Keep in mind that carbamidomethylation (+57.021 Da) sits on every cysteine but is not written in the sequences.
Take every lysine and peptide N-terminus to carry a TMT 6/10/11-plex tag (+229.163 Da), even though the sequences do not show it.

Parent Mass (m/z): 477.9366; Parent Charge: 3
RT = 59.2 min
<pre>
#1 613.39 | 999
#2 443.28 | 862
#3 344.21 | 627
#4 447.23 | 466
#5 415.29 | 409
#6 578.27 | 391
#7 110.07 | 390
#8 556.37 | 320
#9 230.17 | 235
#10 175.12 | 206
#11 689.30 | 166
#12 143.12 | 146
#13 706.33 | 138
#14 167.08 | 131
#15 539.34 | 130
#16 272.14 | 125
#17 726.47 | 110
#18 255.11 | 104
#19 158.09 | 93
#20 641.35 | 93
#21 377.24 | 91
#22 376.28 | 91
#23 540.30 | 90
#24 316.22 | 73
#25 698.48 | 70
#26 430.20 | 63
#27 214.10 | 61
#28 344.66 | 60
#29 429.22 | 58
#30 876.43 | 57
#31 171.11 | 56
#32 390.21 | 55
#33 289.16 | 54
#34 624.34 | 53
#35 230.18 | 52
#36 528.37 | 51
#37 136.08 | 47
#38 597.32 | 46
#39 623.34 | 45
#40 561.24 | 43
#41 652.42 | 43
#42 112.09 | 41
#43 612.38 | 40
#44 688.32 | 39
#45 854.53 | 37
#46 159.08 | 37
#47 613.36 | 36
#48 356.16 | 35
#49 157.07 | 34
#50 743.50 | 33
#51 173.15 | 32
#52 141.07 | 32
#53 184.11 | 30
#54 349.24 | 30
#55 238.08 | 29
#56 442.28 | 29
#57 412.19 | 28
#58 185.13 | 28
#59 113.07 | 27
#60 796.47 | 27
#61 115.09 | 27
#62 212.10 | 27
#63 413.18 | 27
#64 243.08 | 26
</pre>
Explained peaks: 112.09 -> imm R-NH3, 141.07 -> GT-H2O internal, 143.12 -> IG-CO internal, 158.09 -> y1-NH3, 159.08 -> GT internal, 171.11 -> IG internal, 175.12 -> y1, 230.17 -> tag ion, 272.14 -> y2-NH3, 289.16 -> y2, 316.22 -> a1, 344.21 -> b1, 344.66 -> y6-H2O++, 390.21 -> y3, 415.29 -> a2, 429.22 -> y4-H2O, 430.20 -> y4-NH3, 443.28 -> b2, 447.23 -> y4, 528.37 -> a3, 539.34 -> b3-NH3, 556.37 -> b3, 561.24 -> y5-NH3, 578.27 -> y5, 613.39 -> b4, 688.32 -> y6-H2O, 689.30 -> y6-NH3, 698.48 -> a5, 706.33 -> y6, 726.47 -> b5, 854.53 -> b6, 876.43 -> y8
Candidates:
1. NVIGLQMGTNR - 99%
PTMs: only the fixed ones
Explained intensity: 77%
Cleavages seen: 10 of 10
Protein match: Transgelin-2 (TAGLN2, P37802)
Residues: 172-182
Neutral mass: 1430.788 Da

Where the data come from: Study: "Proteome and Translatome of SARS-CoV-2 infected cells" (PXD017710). Sampled organism(s): Homo sapiens. Sample conditions: run type: fraction series; material: cells; fraction: 7. Digested with trypsin. Instrument and fragmentation method: Q Exactive HF, HCD.